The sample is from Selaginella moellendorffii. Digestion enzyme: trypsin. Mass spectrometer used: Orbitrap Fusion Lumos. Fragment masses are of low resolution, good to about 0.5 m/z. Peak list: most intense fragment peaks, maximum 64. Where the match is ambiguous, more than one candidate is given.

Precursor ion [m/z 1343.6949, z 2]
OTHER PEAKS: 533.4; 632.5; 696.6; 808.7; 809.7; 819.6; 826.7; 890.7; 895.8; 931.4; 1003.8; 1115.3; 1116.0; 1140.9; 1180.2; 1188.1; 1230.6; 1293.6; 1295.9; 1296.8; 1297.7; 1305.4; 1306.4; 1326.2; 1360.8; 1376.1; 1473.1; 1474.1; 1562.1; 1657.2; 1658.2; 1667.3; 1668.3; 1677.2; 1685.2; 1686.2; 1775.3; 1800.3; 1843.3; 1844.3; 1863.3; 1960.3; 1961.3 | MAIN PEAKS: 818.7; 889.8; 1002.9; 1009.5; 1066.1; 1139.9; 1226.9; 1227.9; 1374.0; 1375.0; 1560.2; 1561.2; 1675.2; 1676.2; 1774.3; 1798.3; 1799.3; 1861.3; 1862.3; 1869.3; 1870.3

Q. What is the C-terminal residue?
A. Arginine, symbol R.

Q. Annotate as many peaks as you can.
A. 632.5 [y5+] | 818.7 [y6+ +W] | 889.8 [y7+ +A] | 1002.9 [y8+ +L] | 1139.9 [y9+ +H] | 1226.9 [y10+ +S] | 1374.0 [y11+ +F] | 1473.1 [y12+ +V] | 1560.2 [y13+ +S] | 1675.2 [y14+ +D] | 1774.3 [y15+ +V] | 1861.3 [y16+ +S] | 931.4 [y16++] | 1960.3 [y17+ +V] | 1009.5 [y18++ +G] | 1115.3 [y20++ +VL] | 826.7 [b8+] | 1685.2 [b16+] | 1798.3 [b17+ +L] | 1869.3 [b18+ +A] | 1658.2 [y14-NH3+] | 1843.3 [y16-H2O+] | 1844.3 [y16-NH3+] | 808.7 [b8-H2O+] | 809.7 [b8-NH3+] | 895.8 [b9-H2O+] | 1295.9 [b13-H2O+] | 1667.3 [b16-H2O+] | 819.6 [y6+ M+1] | 890.7 [y7+ M+1] | 1003.8 [y8+ M+1] | 1140.9 [y9+ M+1] | 1227.9 [y10+ M+1] | 1296.8 [b13-H2O+ M+1] | 1375.0 [y11+ M+1] | 1474.1 [y12+ M+1] | 1561.2 [y13+ M+1] | 1676.2 [y14+ M+1] | 1686.2 [b16+ M+1] | 1775.3 [y15+ M+1] | 1799.3 [b17+ M+1] | 1862.3 [y16+ M+1] | 1870.3 [b18+ M+1] | 1961.3 [y17+ M+1]

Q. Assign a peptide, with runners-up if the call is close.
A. INTEVLGVSVDSVFSHLAWVQTER, probability 99%